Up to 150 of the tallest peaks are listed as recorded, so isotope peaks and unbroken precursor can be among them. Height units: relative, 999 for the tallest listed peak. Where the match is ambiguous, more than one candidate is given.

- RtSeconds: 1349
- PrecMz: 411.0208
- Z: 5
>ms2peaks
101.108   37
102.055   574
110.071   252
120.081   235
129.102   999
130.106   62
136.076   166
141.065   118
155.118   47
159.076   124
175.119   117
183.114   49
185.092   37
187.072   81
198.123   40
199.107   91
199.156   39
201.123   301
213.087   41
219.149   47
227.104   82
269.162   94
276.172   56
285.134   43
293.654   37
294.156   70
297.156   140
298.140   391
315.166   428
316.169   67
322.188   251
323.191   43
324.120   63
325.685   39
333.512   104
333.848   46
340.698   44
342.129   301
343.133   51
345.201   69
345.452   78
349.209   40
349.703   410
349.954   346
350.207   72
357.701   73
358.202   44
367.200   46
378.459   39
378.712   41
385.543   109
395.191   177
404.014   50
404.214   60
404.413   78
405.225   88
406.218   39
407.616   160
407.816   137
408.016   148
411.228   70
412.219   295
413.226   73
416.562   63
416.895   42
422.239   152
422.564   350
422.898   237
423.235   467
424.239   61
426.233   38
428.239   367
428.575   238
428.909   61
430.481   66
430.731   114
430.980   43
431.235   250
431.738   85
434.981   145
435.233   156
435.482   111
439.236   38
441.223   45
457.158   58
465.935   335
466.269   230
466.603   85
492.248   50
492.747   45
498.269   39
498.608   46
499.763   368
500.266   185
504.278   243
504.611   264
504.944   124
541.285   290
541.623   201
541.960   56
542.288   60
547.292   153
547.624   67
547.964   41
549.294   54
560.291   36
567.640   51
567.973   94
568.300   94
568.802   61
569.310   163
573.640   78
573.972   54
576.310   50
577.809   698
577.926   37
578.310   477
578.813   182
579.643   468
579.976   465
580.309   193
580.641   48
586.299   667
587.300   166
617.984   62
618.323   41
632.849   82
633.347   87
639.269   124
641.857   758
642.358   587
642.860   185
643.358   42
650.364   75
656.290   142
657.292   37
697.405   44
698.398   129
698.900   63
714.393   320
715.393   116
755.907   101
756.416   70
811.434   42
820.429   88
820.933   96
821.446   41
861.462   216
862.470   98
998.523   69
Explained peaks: y1 175.119 | y2 322.188 | y3 423.235 | y4 586.299 | y4 2+ 293.654 | y5 714.393 | y5 2+ 357.701 | y6 861.462 | y6 2+ 431.235 | y7 998.523 | y7 2+ 499.763 | y7 3+ 333.512 | y8 2+ 549.294 | y9 2+ 577.809 | y9 3+ 385.543 | y10 2+ 641.857 | y10 3+ 428.239 | y11 2+ 698.398 | y11 3+ 465.935 | y12 2+ 755.907 | y12 3+ 504.278 | y13 2+ 820.429 | y13 3+ 547.292 | y14 3+ 579.643 | y15 3+ 617.984 | b3 315.166 | b6 656.290 | y3-H2O 405.225 | y10-H2O 2+ 632.849 | y10-NH3 2+ 633.347 | y13-H2O 2+ 811.434 | b2-NH3 183.114 | b3-H2O 297.156 | b3-NH3 298.140 | b4-NH3 395.191 | b6-NH3 639.269 | a1 101.108 | precursor-NH3 5+ 407.616 | internal-AD-CO 159.076 | internal-DP-CO 185.092 | internal-AD 187.072 | internal-PE-CO 199.107 | internal-DP 213.087 | internal-PE 227.104 | internal-FK 276.172 | internal-HF 285.134 | internal-GVH 294.156 | internal-DPE-H2O 324.120 | internal-DPE 342.129 | internal-FKY 439.236 | internal-GVHF 441.223 | internal-DPED 457.158 | imm(E) 102.055 | imm(H) 110.071 | imm(F) 120.081 | imm(Y) 136.076 | b3 isotope 316.169 | y2 isotope 323.191 | y7 3+ isotope 333.848 | internal-DPE isotope 343.133 | y5 2+ isotope 358.202 | precursor-NH3 5+ isotope 407.816 | precursor-NH3 5+ 2nd isotope 408.016 | y3 isotope 424.239 | y10 3+ isotope 428.575 | y10 3+ 2nd isotope 428.909 | y6 2+ isotope 431.738 | y11 3+ isotope 466.269 | y11 3+ 2nd isotope 466.603 | y7 2+ isotope 500.266 | y12 3+ isotope 504.611 | y12 3+ 2nd isotope 504.944 | y13 3+ isotope 547.624 | y9 2+ isotope 578.310 | y9 2+ 2nd isotope 578.813 | y14 3+ isotope 579.976 | y14 3+ 2nd isotope 580.309 | y14 3+ 3rd isotope 580.641 | y4 isotope 587.300 | y15 3+ isotope 618.323 | y10 2+ isotope 642.358 | y10 2+ 2nd isotope 642.860 | y10 2+ 3rd isotope 643.358 | b6 isotope 657.292 | y11 2+ isotope 698.900 | y5 isotope 715.393 | y12 2+ isotope 756.416 | y13 2+ isotope 820.933 | y6 isotope 862.470
Proposed sequence: KADPEDIKGVHFKYTFR
Confidence in the match: confident
PTMs: none; Calculated mass: 2050.0636 Da; Matched intensity: 69%; Bond coverage: 15 of 16; Source protein: Glycosyl hydrolase family 98 putative carbohydrate-binding module domain-containing protein (Amuc_0026, B2UL84); Residues: 186-202; Measured neutral mass: 2050.068 Da

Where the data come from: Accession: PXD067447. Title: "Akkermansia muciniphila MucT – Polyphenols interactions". The sample was sourced from Akkermansia muciniphila ATCC BAA-835. Recorded for this sample: strain: MucT (ATCC BAA-835); material: cells; medium: basal medium; treatment: vehicle control; time: 12 h. Protease for the digest: trypsin. The measurements used Orbitrap Exploris 480 as the mass spectrometer and HCD for fragmentation.